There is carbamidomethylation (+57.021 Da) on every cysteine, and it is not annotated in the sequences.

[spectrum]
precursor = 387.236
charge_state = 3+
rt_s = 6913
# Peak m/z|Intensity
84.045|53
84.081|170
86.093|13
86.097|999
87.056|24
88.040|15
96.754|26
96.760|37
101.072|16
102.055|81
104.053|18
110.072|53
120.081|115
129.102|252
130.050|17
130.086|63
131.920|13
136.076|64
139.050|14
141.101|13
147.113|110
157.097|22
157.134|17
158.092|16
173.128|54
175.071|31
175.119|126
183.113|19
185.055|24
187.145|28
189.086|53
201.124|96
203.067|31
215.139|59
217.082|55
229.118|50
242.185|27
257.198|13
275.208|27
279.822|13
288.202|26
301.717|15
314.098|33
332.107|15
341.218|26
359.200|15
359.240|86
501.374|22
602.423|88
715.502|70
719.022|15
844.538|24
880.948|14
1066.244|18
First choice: IDSEITIIKK
Estimated confidence: confident, 99%
Alternative assignments: none found
Modifications: none | Monoisotopic mass: 1158.6860 Da | Explained intensity: 74% | Backbone bonds with an ion: 7 of 9 | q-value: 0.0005 | Protein: Charged multivesicular body protein 4b (TRIADDRAFT_37535, B3RV79)
Explained peaks: 147.113 -> y1+; 275.208 -> y2+; 501.374 -> y4+; 602.423 -> y5+; 301.717 -> y5++; 715.502 -> y6+; 844.538 -> y7+; 229.118 -> b2+; 129.102 -> y1-H2O+; 130.086 -> y1-NH3+; 257.198 -> y2-H2O+; 201.124 -> a2+; 175.071 -> internal DS-CO; 185.055 -> internal DS-H2O; 187.145 -> internal IT-CO; 189.086 -> internal SE-CO; 203.067 -> internal DS; 215.139 -> internal IT; 217.082 -> internal SE; 242.185 -> internal IK; 314.098 -> internal DSE-H2O; 332.107 -> internal DSE; 84.045 -> E-H2O immonium; 84.081 -> K-NH3 immonium; 86.097 -> L/I immonium; 88.040 -> D immonium; 102.055 -> E immonium

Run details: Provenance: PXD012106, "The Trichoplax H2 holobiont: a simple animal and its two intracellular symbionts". Material from Trichoplax sp. H2 was analysed. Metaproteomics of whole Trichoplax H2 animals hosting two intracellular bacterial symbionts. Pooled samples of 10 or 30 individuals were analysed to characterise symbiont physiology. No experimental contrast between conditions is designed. Sample conditions: material: whole animals. Enzyme used for proteolysis: trypsin. MS instrument: Q Exactive | fragmentation: HCD.